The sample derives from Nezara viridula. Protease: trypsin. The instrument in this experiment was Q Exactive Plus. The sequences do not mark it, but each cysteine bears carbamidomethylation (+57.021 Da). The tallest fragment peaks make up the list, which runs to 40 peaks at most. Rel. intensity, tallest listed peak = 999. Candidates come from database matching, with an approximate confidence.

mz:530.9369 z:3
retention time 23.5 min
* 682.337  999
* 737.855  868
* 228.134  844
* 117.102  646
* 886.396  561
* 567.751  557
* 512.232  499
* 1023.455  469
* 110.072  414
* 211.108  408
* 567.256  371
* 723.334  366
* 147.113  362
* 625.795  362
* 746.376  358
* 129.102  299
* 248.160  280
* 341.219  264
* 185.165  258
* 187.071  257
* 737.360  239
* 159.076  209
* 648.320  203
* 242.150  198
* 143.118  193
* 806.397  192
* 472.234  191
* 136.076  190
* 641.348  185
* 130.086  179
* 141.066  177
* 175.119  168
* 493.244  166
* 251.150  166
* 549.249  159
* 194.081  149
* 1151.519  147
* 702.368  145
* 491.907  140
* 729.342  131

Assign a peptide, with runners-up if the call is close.
VQLVQHYTENMTK 99%

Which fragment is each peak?
110.072 = imm. H | 129.102 = y1-H2O | 130.086 = y1-NH3 | 136.076 = imm. Y | 147.113 = y1 | 211.108 = b2-NH3 | 228.134 = b2 | 242.150 = internal QL | 248.160 = y2 | 341.219 = b3 | 493.244 = y4 | 512.232 = y8++ | 567.256 = y9-H2O++ | 567.751 = y9-NH3++ | 625.795 = y10++ | 682.337 = y11++ | 723.334 = y6 | 737.360 = y12-H2O++ | 737.855 = y12-NH3++ | 886.396 = y7 | 1023.455 = y8 | 1151.519 = y9

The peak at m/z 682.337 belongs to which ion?
m/z 682.337 = y11++; the last 11 residues (LVQHYTENMTK), charge 2+.

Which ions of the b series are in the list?
b2 and b3.